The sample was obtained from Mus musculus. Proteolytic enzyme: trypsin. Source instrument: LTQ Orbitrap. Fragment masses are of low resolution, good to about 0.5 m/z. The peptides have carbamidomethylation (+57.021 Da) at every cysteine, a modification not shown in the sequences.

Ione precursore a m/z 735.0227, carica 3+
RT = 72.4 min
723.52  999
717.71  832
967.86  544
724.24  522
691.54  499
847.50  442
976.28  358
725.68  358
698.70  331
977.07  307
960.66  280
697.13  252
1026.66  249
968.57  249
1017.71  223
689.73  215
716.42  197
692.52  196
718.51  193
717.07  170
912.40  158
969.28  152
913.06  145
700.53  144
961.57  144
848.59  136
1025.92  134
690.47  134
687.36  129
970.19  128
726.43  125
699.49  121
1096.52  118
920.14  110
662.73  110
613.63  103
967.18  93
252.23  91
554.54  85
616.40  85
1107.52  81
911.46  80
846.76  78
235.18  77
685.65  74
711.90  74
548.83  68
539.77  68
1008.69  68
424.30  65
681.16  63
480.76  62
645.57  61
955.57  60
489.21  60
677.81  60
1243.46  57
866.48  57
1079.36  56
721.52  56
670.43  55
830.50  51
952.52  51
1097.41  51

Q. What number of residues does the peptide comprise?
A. Residues: 18.

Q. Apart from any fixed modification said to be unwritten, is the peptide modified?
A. Yes. Modification(s): a heavy SILAC label on K18.

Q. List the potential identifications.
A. {"NHQEEDLTEFLCANHVLK[Label:13C(6)]": "99%"}

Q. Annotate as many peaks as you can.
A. 847.50 y7, 976.28 y16++, 725.68 y12++, 960.66 y8, 697.13 y17+++, 717.07 y12-H2O++, 912.40 y15++, 961.57 y8 isotope, 848.59 y7 isotope, 1025.92 b17++, 687.36 y6, 1096.52 b9, 920.14 b15++, 252.23 b2, 554.54 y9++, 616.40 y5, 1107.52 y9, 235.18 b2-NH3, 548.83 b9++, 424.30 y7++, 1243.46 b10, 866.48 b7, 830.50 y7-NH3, 1097.41 b9 isotope

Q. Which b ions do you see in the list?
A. b2, b7, b9, b10, b15 and b17.

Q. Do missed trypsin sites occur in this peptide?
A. Count: 0.

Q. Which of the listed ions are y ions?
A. y5, y6, y7, y8, y9, y12, y15, y16 and y17.